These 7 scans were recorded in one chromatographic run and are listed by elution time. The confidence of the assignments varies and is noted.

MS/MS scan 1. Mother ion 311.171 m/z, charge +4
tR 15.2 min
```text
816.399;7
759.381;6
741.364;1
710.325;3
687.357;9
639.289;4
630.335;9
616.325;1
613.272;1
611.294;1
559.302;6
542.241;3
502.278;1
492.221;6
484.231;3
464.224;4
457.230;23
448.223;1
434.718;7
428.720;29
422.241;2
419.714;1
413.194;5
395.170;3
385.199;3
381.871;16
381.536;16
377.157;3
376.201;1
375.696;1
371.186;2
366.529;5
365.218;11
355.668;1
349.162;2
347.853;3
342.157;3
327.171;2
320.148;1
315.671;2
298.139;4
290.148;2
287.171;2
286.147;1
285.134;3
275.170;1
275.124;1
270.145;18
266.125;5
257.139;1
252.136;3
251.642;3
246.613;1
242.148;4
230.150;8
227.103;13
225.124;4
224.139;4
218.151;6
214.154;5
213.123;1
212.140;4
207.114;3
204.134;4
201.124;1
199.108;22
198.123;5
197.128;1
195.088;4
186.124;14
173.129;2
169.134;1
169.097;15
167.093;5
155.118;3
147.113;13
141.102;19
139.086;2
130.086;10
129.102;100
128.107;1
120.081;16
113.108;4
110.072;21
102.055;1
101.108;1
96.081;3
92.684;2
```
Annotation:
- 147.11: y1 +K
- 218.15: y2 +A
- 365.22: y3 +F
- 502.28: y4 +H
- 251.64: y4^2
- 559.30: y5 +G
- 630.34: y6 +A
- 315.67: y6^2
- 759.38: y7 +E
- 428.72: y8^2 +P
- 286.15: y8^3
- 242.15: b4^2
- 130.09: y1-17
- 201.12: y2-17
- 741.36: y7-18
- 371.19: y7-18^2
- 419.71: y8-18^2
- 129.10: a1
- 230.15: a2
- 167.09: internal GH-28
- 195.09: internal GH
- 199.11: internal PE-28
- 227.10: internal PE
- 257.14: internal HF-28
- 266.13: internal AGH
- 285.13: internal HF
- 298.14: internal PEA
- 342.16: internal GHF
- 395.17: internal EAGH
- 413.19: internal AGHF
- 492.22: internal PEAGH
- 639.29: internal PEAGHF
- 101.11: immonium K
- 102.06: immonium E
- 110.07: immonium H
- 120.08: immonium F
Putative peptide: (cam)-VTKPEAGHFAK (prob. 55%); alternatively VTK(cam)PEAGHFAK (prob. 15%); alternatively none of these (prob. 30%)
Too few site-determining ions to place the modification firmly.

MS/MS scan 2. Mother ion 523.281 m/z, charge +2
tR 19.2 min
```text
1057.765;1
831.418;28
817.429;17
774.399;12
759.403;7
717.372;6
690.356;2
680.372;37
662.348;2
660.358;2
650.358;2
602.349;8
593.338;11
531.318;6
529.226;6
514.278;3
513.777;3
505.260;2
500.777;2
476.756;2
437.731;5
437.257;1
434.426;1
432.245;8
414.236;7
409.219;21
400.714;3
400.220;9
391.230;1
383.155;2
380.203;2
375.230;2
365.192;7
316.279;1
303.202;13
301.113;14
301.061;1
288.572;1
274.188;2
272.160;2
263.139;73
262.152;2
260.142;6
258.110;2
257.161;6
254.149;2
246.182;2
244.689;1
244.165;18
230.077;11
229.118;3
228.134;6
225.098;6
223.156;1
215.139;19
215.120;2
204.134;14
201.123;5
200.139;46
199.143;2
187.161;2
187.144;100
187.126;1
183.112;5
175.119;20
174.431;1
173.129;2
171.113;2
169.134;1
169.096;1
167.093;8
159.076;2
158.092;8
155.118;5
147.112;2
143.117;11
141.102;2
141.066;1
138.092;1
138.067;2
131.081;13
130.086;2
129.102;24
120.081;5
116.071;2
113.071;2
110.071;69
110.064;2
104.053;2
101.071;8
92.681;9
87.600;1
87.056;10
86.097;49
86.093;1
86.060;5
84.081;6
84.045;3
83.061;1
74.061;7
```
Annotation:
- 147.11: y1 +K
- 246.18: y2 +V
- 432.25: y3 +E(cam)
- 531.32: y4 +V
- 602.35: y5 +A
- 717.37: y6 +D
- 831.42: y7 +N
- 215.14: b2 +TL
- 129.10: y1-18
- 130.09: y1-17
- 414.24: y3-18
- 74.06: a1
- 187.14: a2
- 514.28: precursor-18^2
- 301.11: internal NDA
- 84.08: immonium K-17
- 86.10: immonium L/I
- 87.06: immonium N
Putative peptide: TLNDAVE(cam)VK (prob. 60%); alternatively none of these (prob. 40%)

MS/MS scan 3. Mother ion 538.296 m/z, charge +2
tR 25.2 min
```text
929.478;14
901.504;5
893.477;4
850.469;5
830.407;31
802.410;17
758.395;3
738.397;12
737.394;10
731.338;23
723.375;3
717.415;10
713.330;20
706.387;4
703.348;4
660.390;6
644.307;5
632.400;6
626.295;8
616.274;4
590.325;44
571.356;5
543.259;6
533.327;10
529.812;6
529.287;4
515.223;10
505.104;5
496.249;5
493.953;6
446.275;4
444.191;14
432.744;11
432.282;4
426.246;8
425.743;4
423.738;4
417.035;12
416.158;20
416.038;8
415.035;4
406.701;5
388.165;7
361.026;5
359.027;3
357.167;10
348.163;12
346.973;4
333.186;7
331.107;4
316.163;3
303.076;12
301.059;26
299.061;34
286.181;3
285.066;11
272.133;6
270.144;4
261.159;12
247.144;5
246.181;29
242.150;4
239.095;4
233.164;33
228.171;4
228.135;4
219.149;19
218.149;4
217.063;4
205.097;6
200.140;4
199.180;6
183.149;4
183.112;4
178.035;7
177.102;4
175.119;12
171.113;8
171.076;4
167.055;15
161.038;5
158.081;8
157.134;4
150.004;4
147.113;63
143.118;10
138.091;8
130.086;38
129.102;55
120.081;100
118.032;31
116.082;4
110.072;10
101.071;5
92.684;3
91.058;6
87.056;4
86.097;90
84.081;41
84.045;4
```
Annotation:
- 147.11: y1 +K
- 246.18: y2 +V
- 432.28: y4 +SV
- 533.33: y5 +T
- 632.40: y6 +V
- 217.06: b2 +M(ox)S(-h2o)
- 331.11: b3 +N
- 444.19: b4 +L
- 543.26: b5 +V
- 644.31: b6 +T
- 731.34: b7 +S
- 830.41: b8 +V
- 929.48: b9 +V
- 129.10: y1-18
- 130.09: y1-17
- 228.17: y2-18
- 626.30: b6-18
- 713.33: b7-18
- 703.35: a7
- 802.41: a8
- 529.29: precursor-18^2
- 84.08: immonium K-17
- 86.10: immonium L/I
- 87.06: immonium N
Putative peptide: M(ox)S(-h2o)NLVTSVVK (prob. 85%); alternatively none of these (prob. 15%)
Intensity explained: 40%

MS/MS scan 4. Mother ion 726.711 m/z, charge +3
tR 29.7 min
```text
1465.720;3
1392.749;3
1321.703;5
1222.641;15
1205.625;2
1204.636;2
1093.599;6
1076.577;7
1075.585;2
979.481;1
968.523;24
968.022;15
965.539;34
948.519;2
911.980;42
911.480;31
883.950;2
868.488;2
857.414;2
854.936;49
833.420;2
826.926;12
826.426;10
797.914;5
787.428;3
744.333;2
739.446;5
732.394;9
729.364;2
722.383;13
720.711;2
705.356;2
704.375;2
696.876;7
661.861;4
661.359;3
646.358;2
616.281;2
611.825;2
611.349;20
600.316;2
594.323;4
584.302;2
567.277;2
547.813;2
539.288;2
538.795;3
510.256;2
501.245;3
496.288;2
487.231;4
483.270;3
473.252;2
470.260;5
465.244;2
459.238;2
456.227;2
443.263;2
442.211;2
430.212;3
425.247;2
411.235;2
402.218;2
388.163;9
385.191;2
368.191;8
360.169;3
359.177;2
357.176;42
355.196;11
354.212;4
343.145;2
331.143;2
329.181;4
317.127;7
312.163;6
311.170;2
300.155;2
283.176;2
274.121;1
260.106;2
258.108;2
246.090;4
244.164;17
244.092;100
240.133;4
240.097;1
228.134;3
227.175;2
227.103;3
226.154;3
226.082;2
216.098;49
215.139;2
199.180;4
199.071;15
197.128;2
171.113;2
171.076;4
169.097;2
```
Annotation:
- 244.16: y2 +PK
- 443.26: y4 +AQ
- 611.35: y6 +PA
- 739.45: y7 +K
- 868.49: y8 +E
- 965.54: y9 +P
- 483.27: y9^2
- 1093.60: y10 +Q
- 1222.64: y11 +E
- 611.83: y11^2
- 1321.70: y12 +V
- 661.36: y12^2
- 1392.75: y13 +A
- 696.88: y13^2
- 732.39: y14^2 +A
- 797.91: y15^2 +M
- 826.43: y16^2 +G
- 854.94: y17^2 +G
- 911.48: y18^2 +L
- 968.02: y19^2 +I
- 244.09: b2 +(cam)-GE
- 357.18: b3 +I
- 470.26: b4 +L
- 584.30: b6 +GG
- 857.41: b9 +MAA
- 226.15: y2-18
- 354.21: y3-18
- 355.20: y3-17
- 425.25: y4-18
- 594.32: y6-17
- 948.52: y9-17
- 1075.59: y10-18
- 1076.58: y10-17
- 538.80: y10-17^2
- 1204.64: y11-18
- 1205.63: y11-17
- 226.08: b2-18
- 216.10: a2
- 329.18: a3
- 720.71: precursor-18^3
- 169.10: internal PA
- 171.11: internal LG
- 199.18: internal IL-28
- 227.10: internal PE
- 227.18: internal IL
- 228.13: internal LGG
- 240.10: internal EQ-18
- 240.13: internal PAA
- 246.09: internal GGM
- 258.11: internal EQ
- 260.11: internal GMA
- 274.12: internal MAA
- 300.16: internal AVE
- 317.13: internal GGMA
- 331.14: internal GMAA
- 368.19: internal PAAQ
- 465.24: internal PAAQP
- 661.86: y12^2 M+1
- 826.93: y16^2 M+1
- 911.98: y18^2 M+1
- 968.52: y19^2 M+1
Putative peptide: (cam)-GEILGGMAAVEQPEKPAAQPK (prob. 45%); alternatively GE(cam)ILGGMAAVEQPEKPAAQPK (prob. 25%); alternatively none of these (prob. 30%)
Too few site-determining ions to place the modification firmly.

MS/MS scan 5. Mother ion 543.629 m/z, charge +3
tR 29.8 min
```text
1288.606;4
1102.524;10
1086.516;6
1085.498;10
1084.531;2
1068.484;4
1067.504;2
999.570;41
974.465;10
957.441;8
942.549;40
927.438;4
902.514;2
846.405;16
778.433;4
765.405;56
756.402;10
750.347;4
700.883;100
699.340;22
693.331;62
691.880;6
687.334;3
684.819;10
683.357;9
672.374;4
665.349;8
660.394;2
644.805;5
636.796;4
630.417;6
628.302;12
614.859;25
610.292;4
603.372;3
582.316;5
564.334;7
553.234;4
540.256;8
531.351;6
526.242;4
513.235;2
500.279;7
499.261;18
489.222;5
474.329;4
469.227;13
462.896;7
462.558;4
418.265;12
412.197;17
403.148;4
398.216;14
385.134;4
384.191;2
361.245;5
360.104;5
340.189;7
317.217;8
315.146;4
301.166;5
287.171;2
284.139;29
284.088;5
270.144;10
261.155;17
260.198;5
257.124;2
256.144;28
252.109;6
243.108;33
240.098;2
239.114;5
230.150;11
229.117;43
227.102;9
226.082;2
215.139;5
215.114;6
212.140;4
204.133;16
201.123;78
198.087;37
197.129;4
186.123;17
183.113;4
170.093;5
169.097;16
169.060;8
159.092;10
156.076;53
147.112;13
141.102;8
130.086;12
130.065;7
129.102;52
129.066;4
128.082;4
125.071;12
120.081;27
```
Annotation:
- 147.11: y1 +K
- 260.20: y2 +L
- 361.25: y3 +T
- 474.33: y4 +L
- 603.37: y5 +E
- 902.51: y7 +E(cam)L
- 999.57: y8 +P
- 564.33: y9^2 +K
- 614.86: y10^2 +T
- 672.37: y11^2 +D
- 700.88: y12^2 +G
- 765.41: y13^2 +E
- 229.12: b2 +VE
- 129.10: y1-18
- 130.09: y1-17
- 691.88: y12-18^2
- 756.40: y13-18^2
- 201.12: a2
- 403.15: internal EGDT
Putative peptide: VEGDTKPE(cam)LELTLK (prob. 30%); alternatively VEGDTKPELE(cam)LTLK (prob. 15%); alternatively VEGDTK(cam)PELELTLK (prob. 15%); alternatively none of these (prob. 40%)
Too few site-determining ions to place the modification firmly.

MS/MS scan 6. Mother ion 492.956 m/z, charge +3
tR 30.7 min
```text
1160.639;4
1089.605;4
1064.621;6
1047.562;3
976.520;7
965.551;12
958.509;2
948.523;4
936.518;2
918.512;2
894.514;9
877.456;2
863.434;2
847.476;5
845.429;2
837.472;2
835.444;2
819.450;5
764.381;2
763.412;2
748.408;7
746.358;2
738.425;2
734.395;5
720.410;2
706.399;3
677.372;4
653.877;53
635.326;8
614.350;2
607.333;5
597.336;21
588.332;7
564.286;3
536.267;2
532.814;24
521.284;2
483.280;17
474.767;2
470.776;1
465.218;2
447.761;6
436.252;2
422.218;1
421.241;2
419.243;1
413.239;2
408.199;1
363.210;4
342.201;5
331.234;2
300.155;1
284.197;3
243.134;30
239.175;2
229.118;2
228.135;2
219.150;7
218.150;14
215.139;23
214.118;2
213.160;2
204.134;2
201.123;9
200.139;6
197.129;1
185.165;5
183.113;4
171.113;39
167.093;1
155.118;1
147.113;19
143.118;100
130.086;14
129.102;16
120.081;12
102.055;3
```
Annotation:
- 147.11: y1 +K
- 218.15: y2 +A
- 331.23: y3 +L
- 738.43: y6 +H(cam)NV
- 894.51: y8 +GV
- 447.76: y8^2
- 965.55: y9 +A
- 483.28: y9^2
- 1064.62: y10 +V
- 532.81: y10^2
- 597.34: y11^2 +E
- 653.88: y12^2 +L
- 436.25: y12^3
- 171.11: b2 +AV
- 284.20: b3 +L
- 413.24: b4 +E
- 1047.56: b10
- 129.10: y1-18
- 130.09: y1-17
- 200.14: y2-18
- 201.12: y2-17
- 948.52: y9-17
- 474.77: y9-17^2
- 588.33: y11-18^2
- 143.12: a2
- 185.17: internal VL-28
- 213.16: internal VL
- 214.12: internal NV
- 215.14: internal LE-28
- 228.14: internal VAG
- 229.12: internal EV
- 243.13: internal LE
- 300.16: internal EVA
- 342.20: internal VLE
- 408.20: internal VH(cam)N
- 422.22: internal AGVH(cam)
- 465.22: internal GVH(cam)N
- 521.28: internal H(cam)NVL
- 102.06: immonium E
Putative peptide: AVLEVAGVH(cam)NVLAK (prob. 70%); alternatively none of these (prob. 30%)

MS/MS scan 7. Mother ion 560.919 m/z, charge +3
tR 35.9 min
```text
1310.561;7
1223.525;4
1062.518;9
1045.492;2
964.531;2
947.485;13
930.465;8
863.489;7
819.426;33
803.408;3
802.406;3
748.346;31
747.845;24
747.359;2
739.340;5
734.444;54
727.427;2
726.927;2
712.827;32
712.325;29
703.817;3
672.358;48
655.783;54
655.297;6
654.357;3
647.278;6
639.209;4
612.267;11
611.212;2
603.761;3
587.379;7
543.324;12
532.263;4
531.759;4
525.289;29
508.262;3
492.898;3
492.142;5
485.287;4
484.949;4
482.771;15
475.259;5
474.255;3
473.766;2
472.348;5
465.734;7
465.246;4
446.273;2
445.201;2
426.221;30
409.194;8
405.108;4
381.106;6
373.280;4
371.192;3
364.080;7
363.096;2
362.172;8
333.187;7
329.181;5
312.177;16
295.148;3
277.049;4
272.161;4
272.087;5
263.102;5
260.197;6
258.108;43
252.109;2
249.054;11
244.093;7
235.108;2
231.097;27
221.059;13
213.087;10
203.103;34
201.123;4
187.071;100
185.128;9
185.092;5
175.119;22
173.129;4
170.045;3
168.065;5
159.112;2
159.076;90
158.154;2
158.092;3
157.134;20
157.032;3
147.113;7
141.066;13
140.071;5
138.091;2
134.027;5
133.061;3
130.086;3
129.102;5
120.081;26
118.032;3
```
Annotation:
- 175.12: y1 +R
- 312.18: y2 +H
- 426.22: y3 +N
- 525.29: y4 +V
- 672.36: y5 +F
- 819.43: y6 +F
- 1223.53: y9 +C(cam)DQ(deam)
- 612.27: y9^2
- 1310.56: y10 +S
- 655.78: y10^2
- 712.33: y11^2 +L
- 747.85: y12^2 +A
- 187.07: b2 +DA
- 258.11: b3 +A
- 371.19: b4 +L
- 158.09: y1-17
- 295.15: y2-17
- 409.19: y3-17
- 508.26: y4-17
- 802.41: y6-17
- 1045.49: y8-18
- 703.82: y11-17^2
- 159.08: a2
- 157.13: internal AL-28
- 173.13: internal LS-28
- 185.13: internal AL
- 201.12: internal LS
- 252.11: internal NH
- 272.16: internal ALS
- 363.10: internal SC(cam)D
- 405.11: internal C(cam)DQ(deam)
- 492.14: internal SC(cam)DQ(deam)
- 120.08: immonium F
- 712.83: y11^2 M+1
- 748.35: y12^2 M+1
Putative peptide: DAALSC(cam)DQ(deam)FFVNHR (prob. 30%); alternatively none of these (prob. 70%)

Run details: Sample conditions: method: data-dependent acquisition. Enzymatic digestion was performed using trypsin. Fragmentation was done with HCD.